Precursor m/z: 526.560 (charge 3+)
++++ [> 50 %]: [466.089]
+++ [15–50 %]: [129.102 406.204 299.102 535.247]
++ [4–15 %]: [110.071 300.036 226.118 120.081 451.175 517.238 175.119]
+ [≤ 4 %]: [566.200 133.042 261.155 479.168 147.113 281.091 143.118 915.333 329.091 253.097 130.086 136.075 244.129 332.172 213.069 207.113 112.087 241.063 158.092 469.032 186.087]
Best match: C[+39.9949]PTHSFSDKEGSSR (75%); or something else (25%)
Observed mass: 1576.658 Da
Peak labels: Imm-H 110.07, Imm-R-NH3 112.09, Imm-F 120.08, y1-NH3 158.09, y1 175.12, a2 213.07, b2 241.06, y6^2+ 332.17, y4 406.20, a4 451.18, b4 479.17, y5-H2O 517.24, y5 535.25, b5 566.20, b8 915.33

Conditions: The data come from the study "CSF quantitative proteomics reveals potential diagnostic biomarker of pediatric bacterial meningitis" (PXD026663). The material is from Homo sapiens. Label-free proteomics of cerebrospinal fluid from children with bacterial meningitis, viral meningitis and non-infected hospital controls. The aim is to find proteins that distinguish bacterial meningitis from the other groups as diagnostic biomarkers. The sample: material: cerebrospinal fluid. Protease for the digest: trypsin. Analysis was carried out on Q Exactive. Multiply charged fragments may be listed at their singly charged m/z, since the data were charge-deconvoluted.